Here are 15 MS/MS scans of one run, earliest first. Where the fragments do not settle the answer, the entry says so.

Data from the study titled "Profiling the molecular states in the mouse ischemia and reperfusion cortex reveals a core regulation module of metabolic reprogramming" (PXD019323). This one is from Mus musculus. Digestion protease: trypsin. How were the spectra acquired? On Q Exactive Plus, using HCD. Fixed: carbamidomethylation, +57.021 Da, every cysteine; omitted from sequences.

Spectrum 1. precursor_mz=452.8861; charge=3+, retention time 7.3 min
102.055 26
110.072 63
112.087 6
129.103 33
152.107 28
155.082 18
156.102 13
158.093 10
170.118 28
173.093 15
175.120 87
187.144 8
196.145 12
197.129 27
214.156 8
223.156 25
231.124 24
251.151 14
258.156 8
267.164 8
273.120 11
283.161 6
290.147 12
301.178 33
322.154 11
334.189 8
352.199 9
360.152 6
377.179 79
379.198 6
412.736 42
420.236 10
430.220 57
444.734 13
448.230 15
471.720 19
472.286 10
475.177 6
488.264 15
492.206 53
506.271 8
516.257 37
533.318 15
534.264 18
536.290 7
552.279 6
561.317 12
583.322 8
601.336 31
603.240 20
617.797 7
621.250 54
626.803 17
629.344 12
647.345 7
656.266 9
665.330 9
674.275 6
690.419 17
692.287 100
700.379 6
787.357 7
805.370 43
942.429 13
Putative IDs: {"EAK[+86.0368]HIAEDSDR": "90%"}
Interpreted peaks: a1 at 102.055 | imm H at 110.072 | imm R-NH3 at 112.087 | y1-NH3 at 158.093 | a2 at 173.093 | y1 at 175.120 | internal HI-CO at 223.156 | internal HI at 251.151 | y2-NH3 at 273.120 | y2 at 290.147 | internal K[+86.0368]H at 352.199 | y3-NH3 at 360.152 | y3 at 377.179 | y8 2+ at 471.720 | y4-NH3 at 475.177 | y4 at 492.206 | b4 at 552.279 | y5-H2O at 603.240 | y5 at 621.250 | y6-H2O at 674.275 | y6 at 692.287 | y7-H2O at 787.357 | y7 at 805.370 | y8 at 942.429

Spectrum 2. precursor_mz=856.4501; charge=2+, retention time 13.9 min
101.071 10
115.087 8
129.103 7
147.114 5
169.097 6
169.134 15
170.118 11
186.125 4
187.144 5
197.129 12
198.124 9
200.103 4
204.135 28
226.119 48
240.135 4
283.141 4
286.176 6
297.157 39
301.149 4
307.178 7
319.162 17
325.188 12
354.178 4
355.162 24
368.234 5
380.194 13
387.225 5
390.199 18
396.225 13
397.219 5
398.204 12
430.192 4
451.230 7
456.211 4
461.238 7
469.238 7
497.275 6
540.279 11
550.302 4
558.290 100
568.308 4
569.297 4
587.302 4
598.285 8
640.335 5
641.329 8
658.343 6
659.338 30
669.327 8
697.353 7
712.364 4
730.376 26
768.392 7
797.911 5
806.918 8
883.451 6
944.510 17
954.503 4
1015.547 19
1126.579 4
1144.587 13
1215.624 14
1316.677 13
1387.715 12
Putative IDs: {"VPQATAEAK[+86.0368]ATPAADGK": "90%"}
Interpreted peaks: imm Q at 101.071 | y1-H2O at 129.103 | y1 at 147.114 | internal PA at 169.097 | a2 at 169.134 | y2-H2O at 186.125 | b2 at 197.129 | internal PQ-CO at 198.124 | internal QA at 200.103 | y2 at 204.135 | internal PQ at 226.119 | internal PAA at 240.135 | internal AK[+86.0368] at 286.176 | internal PQA at 297.157 | y3-H2O at 301.149 | b3-H2O at 307.178 | y3 at 319.162 | b3 at 325.188 | internal PAAD at 355.162 | a4 at 368.234 | internal K[+86.0368]AT at 387.225 | y4 at 390.199 | b4 at 396.225 | internal PQAT at 398.204 | y5 at 461.238 | b5 at 497.275 | y6-H2O at 540.279 | b6-H2O at 550.302 | y6 at 558.290 | b6 at 568.308 | b11-NH3 2+ at 569.297 | internal PQATAE at 598.285 | y7-H2O at 641.329 | y7 at 659.338 | b7 at 697.353 | y8-H2O at 712.364 | y8 at 730.376 | b8 at 768.392 | y16-H2O 2+ at 797.911 | y16 2+ at 806.918 | y9 at 944.510 | y10 at 1015.547 | y11-H2O at 1126.579 | y11 at 1144.587 | y12 at 1215.624 | y13 at 1316.677 | y14 at 1387.715

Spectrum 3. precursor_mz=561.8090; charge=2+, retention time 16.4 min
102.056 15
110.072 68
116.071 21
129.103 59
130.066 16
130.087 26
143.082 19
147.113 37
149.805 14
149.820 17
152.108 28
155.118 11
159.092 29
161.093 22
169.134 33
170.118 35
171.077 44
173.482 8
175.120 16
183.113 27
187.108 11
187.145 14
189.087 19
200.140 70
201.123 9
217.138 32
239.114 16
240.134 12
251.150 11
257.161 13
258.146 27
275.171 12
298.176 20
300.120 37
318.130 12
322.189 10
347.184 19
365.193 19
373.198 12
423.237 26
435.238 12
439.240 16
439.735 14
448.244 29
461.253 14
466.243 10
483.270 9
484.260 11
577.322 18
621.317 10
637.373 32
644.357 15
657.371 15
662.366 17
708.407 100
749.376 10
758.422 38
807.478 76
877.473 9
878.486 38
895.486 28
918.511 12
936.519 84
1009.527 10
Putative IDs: {"IMSK[+86.0368]TTLDK": "40%"}
Interpreted peaks: y1-H2O at 129.103 | y1-NH3 at 130.087 | y1 at 147.113 | a2 at 217.138 | y5 at 577.322 | y7 at 878.486 | y8 at 1009.527

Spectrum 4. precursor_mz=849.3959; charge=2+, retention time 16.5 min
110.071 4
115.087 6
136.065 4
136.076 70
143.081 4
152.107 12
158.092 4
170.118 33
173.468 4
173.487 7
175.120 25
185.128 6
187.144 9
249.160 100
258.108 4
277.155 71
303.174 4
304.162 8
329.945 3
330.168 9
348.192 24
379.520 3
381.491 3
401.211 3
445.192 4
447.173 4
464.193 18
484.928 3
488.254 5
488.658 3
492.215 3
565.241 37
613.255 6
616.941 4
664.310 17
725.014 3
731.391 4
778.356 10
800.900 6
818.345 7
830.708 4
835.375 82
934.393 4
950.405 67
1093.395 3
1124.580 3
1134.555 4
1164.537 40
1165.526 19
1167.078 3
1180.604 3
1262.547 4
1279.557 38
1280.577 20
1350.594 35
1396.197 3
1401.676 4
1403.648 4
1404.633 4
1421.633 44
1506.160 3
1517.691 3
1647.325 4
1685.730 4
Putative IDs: {"YLAADK[+86.0368]DGNVTCER": "90%"}
Interpreted peaks: internal AA-CO at 115.087 | imm Y at 136.076 | internal AA at 143.081 | y1-NH3 at 158.092 | y1 at 175.120 | internal LA at 185.128 | a2 at 249.160 | internal AAD at 258.108 | b2 at 277.155 | y2 at 304.162 | internal DK[+86.0368] at 330.168 | b3 at 348.192 | internal DK[+86.0368]D at 445.192 | y3 at 464.193 | y4 at 565.241 | y5 at 664.310 | y6 at 778.356 | y7-NH3 at 818.345 | y7 at 835.375 | y8 at 950.405 | y9 at 1164.537 | y10-NH3 at 1262.547 | y10 at 1279.557 | y11 at 1350.594 | y12 at 1421.633 | y13-NH3 at 1517.691

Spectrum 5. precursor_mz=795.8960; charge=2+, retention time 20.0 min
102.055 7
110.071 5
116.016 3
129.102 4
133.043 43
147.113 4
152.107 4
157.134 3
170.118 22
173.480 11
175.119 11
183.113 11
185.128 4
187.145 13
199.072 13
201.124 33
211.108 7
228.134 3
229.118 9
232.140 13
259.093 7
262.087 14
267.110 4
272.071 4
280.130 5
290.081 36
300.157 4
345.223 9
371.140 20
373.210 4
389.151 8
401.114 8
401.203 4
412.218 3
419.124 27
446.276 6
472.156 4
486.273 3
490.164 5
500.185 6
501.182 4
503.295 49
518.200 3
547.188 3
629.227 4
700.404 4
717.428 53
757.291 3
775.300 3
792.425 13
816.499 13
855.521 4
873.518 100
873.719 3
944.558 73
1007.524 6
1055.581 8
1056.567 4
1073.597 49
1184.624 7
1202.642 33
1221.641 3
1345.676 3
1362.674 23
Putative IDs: {"EVCEEAGVK[+86.0368]GTLGR": "90%"}
Interpreted peaks: a1 at 102.055 | imm C(cam) at 133.043 | y1 at 175.119 | a2 at 201.124 | b2-H2O at 211.108 | internal AGV at 228.134 | b2 at 229.118 | y2 at 232.140 | internal EE at 259.093 | internal CE-CO at 262.087 | internal CE-H2O at 272.071 | internal CE at 290.081 | y3 at 345.223 | b3-H2O at 371.140 | internal K[+86.0368]GT at 373.210 | b3 at 389.151 | internal CEE-H2O at 401.114 | internal CEE at 419.124 | y4 at 446.276 | y5-NH3 at 486.273 | internal CEEA at 490.164 | b4-H2O at 500.185 | y5 at 503.295 | b4 at 518.200 | b5-H2O at 629.227 | y6-NH3 at 700.404 | y6 at 717.428 | b7-H2O at 757.291 | b7 at 775.300 | y7 at 816.499 | y8-H2O at 855.521 | y8 at 873.518 | y9 at 944.558 | y10-H2O at 1055.581 | y10-NH3 at 1056.567 | y10 at 1073.597 | y11-H2O at 1184.624 | y11 at 1202.642 | y12 at 1362.674

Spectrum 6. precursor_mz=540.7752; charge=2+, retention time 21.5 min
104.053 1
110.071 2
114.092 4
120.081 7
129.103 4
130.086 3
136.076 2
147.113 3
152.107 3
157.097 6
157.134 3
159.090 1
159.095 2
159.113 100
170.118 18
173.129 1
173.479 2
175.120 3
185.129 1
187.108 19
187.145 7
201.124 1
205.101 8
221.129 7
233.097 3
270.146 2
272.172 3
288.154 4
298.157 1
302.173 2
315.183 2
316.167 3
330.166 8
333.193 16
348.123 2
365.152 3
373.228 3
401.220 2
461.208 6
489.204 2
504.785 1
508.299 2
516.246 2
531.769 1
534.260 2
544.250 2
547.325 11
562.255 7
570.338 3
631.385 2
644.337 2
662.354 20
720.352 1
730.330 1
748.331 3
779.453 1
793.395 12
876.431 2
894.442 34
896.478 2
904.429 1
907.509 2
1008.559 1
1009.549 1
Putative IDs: {"SVTMDK[+86.0368]WK": "90%"}
Interpreted peaks: imm M at 104.053 | y1-H2O at 129.103 | y1-NH3 at 130.086 | y1 at 147.113 | imm W at 159.090 | a2 at 159.113 | internal VT-CO at 173.129 | b2 at 187.108 | internal VT at 201.124 | internal TM-CO at 205.101 | internal TM at 233.097 | b3-H2O at 270.146 | b3 at 288.154 | internal DK[+86.0368]-CO at 302.173 | y2-H2O at 315.183 | y2-NH3 at 316.167 | internal DK[+86.0368] at 330.166 | y2 at 333.193 | internal TMD at 348.123 | internal K[+86.0368]W at 401.220 | internal MDK[+86.0368] at 461.208 | internal DK[+86.0368]W at 516.246 | parent-H2O 2+ at 531.769 | y3 at 547.325 | internal TMDK[+86.0368] at 562.255 | y4-H2O at 644.337 | y4 at 662.354 | y5 at 793.395 | y6-H2O at 876.431 | y6 at 894.442

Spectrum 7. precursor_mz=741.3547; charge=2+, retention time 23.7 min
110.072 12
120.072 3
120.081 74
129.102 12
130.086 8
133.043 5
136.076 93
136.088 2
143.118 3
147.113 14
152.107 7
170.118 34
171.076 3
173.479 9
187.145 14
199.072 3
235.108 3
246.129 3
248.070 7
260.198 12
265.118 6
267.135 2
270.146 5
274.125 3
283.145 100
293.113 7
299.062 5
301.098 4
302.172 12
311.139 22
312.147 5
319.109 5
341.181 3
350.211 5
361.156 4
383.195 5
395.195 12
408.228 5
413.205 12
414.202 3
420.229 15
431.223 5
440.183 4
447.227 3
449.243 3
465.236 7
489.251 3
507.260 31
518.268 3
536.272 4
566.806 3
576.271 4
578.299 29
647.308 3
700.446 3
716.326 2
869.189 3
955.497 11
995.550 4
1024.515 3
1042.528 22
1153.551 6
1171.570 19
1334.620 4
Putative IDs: {"FYESK[+86.0368]YASCLK": "90%"}
Interpreted peaks: imm F at 120.081 | y1-H2O at 129.102 | y1-NH3 at 130.086 | imm C(cam) at 133.043 | imm Y at 136.076 | y1 at 147.113 | internal YA at 235.108 | internal CL-CO at 246.129 | internal SC at 248.070 | y2 at 260.198 | internal YE-CO at 265.118 | internal CL at 274.125 | a2 at 283.145 | internal YE at 293.113 | internal ASC-H2O at 301.098 | internal SK[+86.0368] at 302.172 | b2 at 311.139 | internal ASC at 319.109 | internal SCL at 361.156 | y3 at 420.229 | b3 at 440.183 | internal SK[+86.0368]Y-H2O at 447.227 | internal K[+86.0368]YA at 449.243 | internal SK[+86.0368]Y at 465.236 | y4-H2O at 489.251 | y4 at 507.260 | internal SK[+86.0368]YA at 536.272 | y5 at 578.299 | y7 at 955.497 | y8-H2O at 1024.515 | y8 at 1042.528 | y9-H2O at 1153.551 | y9 at 1171.570

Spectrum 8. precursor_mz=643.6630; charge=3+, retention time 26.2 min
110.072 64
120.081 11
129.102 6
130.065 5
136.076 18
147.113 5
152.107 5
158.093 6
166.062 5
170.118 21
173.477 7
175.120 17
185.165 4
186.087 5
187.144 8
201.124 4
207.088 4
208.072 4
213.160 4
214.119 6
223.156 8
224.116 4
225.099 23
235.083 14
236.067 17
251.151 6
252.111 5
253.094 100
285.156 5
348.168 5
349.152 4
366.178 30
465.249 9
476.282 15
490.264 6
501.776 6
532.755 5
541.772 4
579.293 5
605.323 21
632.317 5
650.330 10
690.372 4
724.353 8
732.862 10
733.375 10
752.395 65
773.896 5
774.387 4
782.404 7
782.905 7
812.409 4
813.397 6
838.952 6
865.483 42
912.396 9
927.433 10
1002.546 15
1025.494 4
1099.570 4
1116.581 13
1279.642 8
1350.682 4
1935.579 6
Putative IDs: {"DHLVNAYNHLFESK[+86.0368]R": "90%"}
Interpreted peaks: imm H at 110.072 | imm F at 120.081 | imm Y at 136.076 | y1-NH3 at 158.093 | y1 at 175.120 | internal LV-CO at 185.165 | internal NA at 186.087 | internal LV at 213.160 | internal VN at 214.119 | internal HL-CO at 223.156 | internal NH-CO at 224.116 | a2 at 225.099 | b2-H2O at 235.083 | internal HL at 251.151 | internal NH at 252.111 | b2 at 253.094 | internal VNA at 285.156 | b3-H2O at 348.168 | internal NAY at 349.152 | b3 at 366.178 | b4 at 465.249 | y3 at 476.282 | y7 2+ at 501.776 | b9 2+ at 532.755 | b5 at 579.293 | y4 at 605.323 | b6-H2O at 632.317 | b6 at 650.330 | y11-NH3 2+ at 724.353 | y11 2+ at 732.862 | y5 at 752.395 | y12-NH3 2+ at 773.896 | y12 2+ at 782.404 | y12 2+ iso1 at 782.905 | b7 at 813.397 | y13 2+ at 838.952 | y6 at 865.483 | b8 at 927.433 | y7 at 1002.546 | y8-NH3 at 1099.570 | y8 at 1116.581 | y9 at 1279.642 | y10 at 1350.682

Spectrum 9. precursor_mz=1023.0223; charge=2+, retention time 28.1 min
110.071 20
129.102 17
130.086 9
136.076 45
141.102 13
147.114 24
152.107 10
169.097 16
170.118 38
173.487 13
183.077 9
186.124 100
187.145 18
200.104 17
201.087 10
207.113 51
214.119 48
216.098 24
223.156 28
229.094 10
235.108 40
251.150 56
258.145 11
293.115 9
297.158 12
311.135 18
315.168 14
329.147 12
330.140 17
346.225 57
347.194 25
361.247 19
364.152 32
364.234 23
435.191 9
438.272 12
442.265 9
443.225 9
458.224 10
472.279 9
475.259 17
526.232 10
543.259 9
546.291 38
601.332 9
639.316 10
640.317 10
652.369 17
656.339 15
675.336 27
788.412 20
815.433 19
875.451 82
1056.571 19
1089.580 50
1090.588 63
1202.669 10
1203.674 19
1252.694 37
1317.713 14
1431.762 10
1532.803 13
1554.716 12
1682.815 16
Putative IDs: {"AYEAQTEPVLQYYQK[+86.0368]K": "90%"}
Interpreted peaks: y1-H2O at 129.102 | y1-NH3 at 130.086 | imm Y at 136.076 | y1 at 147.114 | a2 at 207.113 | b2 at 235.108 | internal EAQ-H2O at 311.135 | internal EAQ at 329.147 | y2 at 361.247 | b3 at 364.152 | b4 at 435.191 | internal PVLQ at 438.272 | y3-NH3 at 472.279 | y4 at 652.369 | y5 at 815.433 | y7 at 1056.571 | y9 at 1252.694

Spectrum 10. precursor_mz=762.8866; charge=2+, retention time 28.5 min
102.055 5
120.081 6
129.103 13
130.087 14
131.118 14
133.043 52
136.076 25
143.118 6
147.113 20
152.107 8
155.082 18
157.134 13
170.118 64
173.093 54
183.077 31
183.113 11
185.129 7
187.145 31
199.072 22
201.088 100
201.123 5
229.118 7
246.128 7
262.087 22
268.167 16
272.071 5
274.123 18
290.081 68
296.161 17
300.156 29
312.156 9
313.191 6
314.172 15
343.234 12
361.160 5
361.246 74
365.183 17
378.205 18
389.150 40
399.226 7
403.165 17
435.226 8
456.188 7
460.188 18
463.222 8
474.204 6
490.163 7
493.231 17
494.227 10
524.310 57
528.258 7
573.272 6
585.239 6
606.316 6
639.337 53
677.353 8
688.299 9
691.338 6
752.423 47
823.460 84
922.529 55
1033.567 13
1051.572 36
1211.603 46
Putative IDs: {"EAICEVALDYK[+86.0368]K": "90%"}
Interpreted peaks: a1 at 102.055 | y1-H2O at 129.103 | y1-NH3 at 130.087 | imm C(cam) at 133.043 | imm Y at 136.076 | y1 at 147.113 | internal AI-CO at 157.134 | a2 at 173.093 | b2-H2O at 183.077 | internal AI at 185.129 | b2 at 201.088 | internal EV-CO at 201.123 | internal EV at 229.118 | internal IC-CO at 246.128 | internal CE-CO at 262.087 | internal CE-H2O at 272.071 | internal IC at 274.123 | internal CE at 290.081 | b3-H2O at 296.161 | internal EVA at 300.156 | b3 at 314.172 | y2-H2O at 343.234 | y2 at 361.246 | internal YK[+86.0368] at 378.205 | internal CEV at 389.150 | internal VALD at 399.226 | internal ICE at 403.165 | internal CEVA at 460.188 | internal ALDY at 463.222 | b4 at 474.204 | internal DYK[+86.0368] at 493.231 | y3 at 524.310 | b5-H2O at 585.239 | internal LDYK[+86.0368] at 606.316 | y4 at 639.337 | y5 at 752.423 | y6 at 823.460 | y7 at 922.529 | y8-H2O at 1033.567 | y8 at 1051.572 | y9 at 1211.603

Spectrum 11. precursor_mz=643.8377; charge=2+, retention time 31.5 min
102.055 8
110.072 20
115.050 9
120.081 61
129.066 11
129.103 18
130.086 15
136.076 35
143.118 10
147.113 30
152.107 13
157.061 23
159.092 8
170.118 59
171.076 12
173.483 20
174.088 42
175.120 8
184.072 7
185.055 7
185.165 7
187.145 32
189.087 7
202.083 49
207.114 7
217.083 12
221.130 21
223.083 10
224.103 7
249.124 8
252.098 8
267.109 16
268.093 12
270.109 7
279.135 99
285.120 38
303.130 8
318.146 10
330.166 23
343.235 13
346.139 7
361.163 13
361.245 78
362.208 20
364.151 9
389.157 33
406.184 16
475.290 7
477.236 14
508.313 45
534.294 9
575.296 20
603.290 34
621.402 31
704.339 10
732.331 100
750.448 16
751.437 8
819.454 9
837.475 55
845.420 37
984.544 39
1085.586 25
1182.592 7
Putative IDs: {"NSTFSELFK[+86.0368]K": "90%"}
Interpreted peaks: imm E at 102.055 | imm F at 120.081 | y1-H2O at 129.103 | y1-NH3 at 130.086 | y1 at 147.113 | a2 at 174.088 | b2-H2O at 184.072 | b2-NH3 at 185.055 | b2 at 202.083 | b3-H2O at 285.120 | b3 at 303.130 | internal SEL at 330.166 | y2-H2O at 343.235 | internal FSE-H2O at 346.139 | y2 at 361.245 | internal FSE at 364.151 | internal LFK[+86.0368] at 475.290 | internal FSEL at 477.236 | y3 at 508.313 | y8-H2O 2+ at 534.294 | y4 at 621.402 | y5 at 750.448 | y6-H2O at 819.454 | y6 at 837.475 | y7 at 984.544 | y8 at 1085.586

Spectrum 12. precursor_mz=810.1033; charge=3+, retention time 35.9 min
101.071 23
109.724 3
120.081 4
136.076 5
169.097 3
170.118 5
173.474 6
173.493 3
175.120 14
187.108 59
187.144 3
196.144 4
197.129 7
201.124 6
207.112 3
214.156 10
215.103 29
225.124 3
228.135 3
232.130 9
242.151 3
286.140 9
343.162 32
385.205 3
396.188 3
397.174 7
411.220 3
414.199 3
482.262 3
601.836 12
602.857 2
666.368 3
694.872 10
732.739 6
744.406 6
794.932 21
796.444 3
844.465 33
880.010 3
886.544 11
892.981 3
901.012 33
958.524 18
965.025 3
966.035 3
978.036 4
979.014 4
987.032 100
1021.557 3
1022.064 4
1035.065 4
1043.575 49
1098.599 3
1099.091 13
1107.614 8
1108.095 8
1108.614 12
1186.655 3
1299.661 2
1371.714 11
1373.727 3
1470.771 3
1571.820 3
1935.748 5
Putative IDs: {"DVQIGDIVTVGECRPLSK[+86.0368]TVR": "85%"}
Interpreted peaks: imm Q at 101.071 | y1 at 175.120 | a2 at 187.108 | internal VT at 201.124 | internal QI-CO at 214.156 | b2 at 215.103 | internal VQ at 228.135 | internal QI at 242.151 | internal IGD at 286.140 | b3 at 343.162 | internal QIGD at 414.199 | y9 2+ at 601.836 | y10 2+ at 666.368 | y11 2+ at 694.872 | y12 2+ at 744.406 | y13 2+ at 794.932 | y14 2+ at 844.465 | y7 at 886.544 | y15 2+ at 901.012 | y16 2+ at 958.524 | y17-H2O 2+ at 978.036 | y17 2+ at 987.032 | y18-NH3 2+ at 1035.065 | y18 2+ at 1043.575 | y19-H2O 2+ at 1098.599 | y19-NH3 2+ at 1099.091 | y19 2+ at 1107.614 | y11-NH3 at 1371.714 | y12-NH3 at 1470.771 | y13-NH3 at 1571.820

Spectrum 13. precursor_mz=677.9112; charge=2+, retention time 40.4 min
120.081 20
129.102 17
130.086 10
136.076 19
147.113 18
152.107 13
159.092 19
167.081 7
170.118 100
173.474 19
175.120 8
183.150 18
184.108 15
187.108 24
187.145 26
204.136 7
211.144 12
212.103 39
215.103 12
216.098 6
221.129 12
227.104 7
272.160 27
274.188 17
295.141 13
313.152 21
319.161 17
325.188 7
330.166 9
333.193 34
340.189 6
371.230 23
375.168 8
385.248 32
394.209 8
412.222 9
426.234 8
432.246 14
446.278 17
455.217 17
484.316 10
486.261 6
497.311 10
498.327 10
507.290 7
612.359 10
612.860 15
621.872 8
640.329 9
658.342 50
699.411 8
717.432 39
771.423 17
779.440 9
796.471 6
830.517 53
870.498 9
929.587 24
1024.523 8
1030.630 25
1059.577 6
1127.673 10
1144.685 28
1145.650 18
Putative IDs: {"LPNTVLGK[+86.0368]IWK": "90%"}
Interpreted peaks: y1-H2O at 129.102 | y1-NH3 at 130.086 | y1 at 147.113 | imm W at 159.092 | a2 at 183.150 | b2 at 211.144 | internal PNT-H2O at 295.141 | internal PNT at 313.152 | b3 at 325.188 | y2 at 333.193 | internal TVLG at 371.230 | internal LGK[+86.0368] at 385.248 | internal PNTV at 412.222 | b4 at 426.234 | y3 at 446.278 | internal VLGK[+86.0368] at 484.316 | internal LGK[+86.0368]I at 498.327 | b5-H2O at 507.290 | y10-H2O 2+ at 612.359 | y10-NH3 2+ at 612.860 | y5 at 717.432 | y6 at 830.517 | y7 at 929.587 | y8 at 1030.630 | y9 at 1144.685

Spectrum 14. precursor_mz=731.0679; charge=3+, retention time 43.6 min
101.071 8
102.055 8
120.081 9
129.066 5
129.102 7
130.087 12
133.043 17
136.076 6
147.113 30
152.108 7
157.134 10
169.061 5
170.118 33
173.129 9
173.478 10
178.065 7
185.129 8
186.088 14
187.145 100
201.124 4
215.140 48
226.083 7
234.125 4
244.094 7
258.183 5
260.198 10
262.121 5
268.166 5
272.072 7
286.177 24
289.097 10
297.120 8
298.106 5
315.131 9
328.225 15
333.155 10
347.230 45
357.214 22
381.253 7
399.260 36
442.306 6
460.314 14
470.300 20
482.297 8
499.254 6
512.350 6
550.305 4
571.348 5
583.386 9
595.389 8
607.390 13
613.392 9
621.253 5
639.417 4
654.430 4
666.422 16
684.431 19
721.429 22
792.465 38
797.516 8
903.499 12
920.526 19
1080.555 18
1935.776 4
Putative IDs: {"TLLAK[+86.0368]AIANECQANFISIK": "90%"}
Interpreted peaks: imm Q at 101.071 | imm E at 102.055 | imm F at 120.081 | y1-H2O at 129.102 | y1-NH3 at 130.087 | imm C(cam) at 133.043 | y1 at 147.113 | internal LA-CO at 157.134 | internal IS-CO at 173.129 | internal LA at 185.129 | internal AN at 186.088 | a2 at 187.145 | internal IS at 201.124 | b2 at 215.140 | internal NE-H2O at 226.083 | internal NF-CO at 234.125 | internal NE at 244.094 | internal AK[+86.0368]-CO at 258.183 | y2 at 260.198 | internal NF at 262.121 | internal AK[+86.0368] at 286.177 | internal CQ at 289.097 | internal ANE-H2O at 297.120 | internal ANE at 315.131 | b3 at 328.225 | internal ANF at 333.155 | y3 at 347.230 | internal AK[+86.0368]A at 357.214 | b4-H2O at 381.253 | b4 at 399.260 | y4-H2O at 442.306 | y4 at 460.314 | internal LAK[+86.0368]A at 470.300 | internal LLAK[+86.0368] at 512.350 | b5-H2O at 595.389 | b5 at 613.392 | b6-H2O at 666.422 | b6 at 684.431 | y6 at 721.429 | y7 at 792.465 | b7 at 797.516 | y8-NH3 at 903.499 | y8 at 920.526 | y9 at 1080.555

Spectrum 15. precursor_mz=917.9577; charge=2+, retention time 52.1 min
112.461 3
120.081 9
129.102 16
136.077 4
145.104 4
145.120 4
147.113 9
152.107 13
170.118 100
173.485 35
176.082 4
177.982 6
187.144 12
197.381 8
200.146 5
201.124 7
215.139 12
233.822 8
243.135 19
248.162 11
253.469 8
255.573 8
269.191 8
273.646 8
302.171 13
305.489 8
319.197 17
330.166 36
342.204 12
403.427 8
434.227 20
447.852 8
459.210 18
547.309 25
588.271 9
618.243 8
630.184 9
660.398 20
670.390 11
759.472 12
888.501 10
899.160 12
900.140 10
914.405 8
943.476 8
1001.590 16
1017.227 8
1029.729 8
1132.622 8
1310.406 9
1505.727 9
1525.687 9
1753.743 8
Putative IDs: {"DK[+86.0368]EEDMLEVLLDATK": "90%"}
Interpreted peaks: y1-H2O at 129.102 | y1 at 147.113 | y2 at 248.162 | a2 at 302.171 | y3 at 319.197 | b2 at 330.166 | internal LEV at 342.204 | y4 at 434.227 | b3 at 459.210 | y5 at 547.309 | b9 2+ at 588.271 | y6 at 660.398 | y7 at 759.472 | y8 at 888.501 | y9 at 1001.590 | y10 at 1132.622 | y13 at 1505.727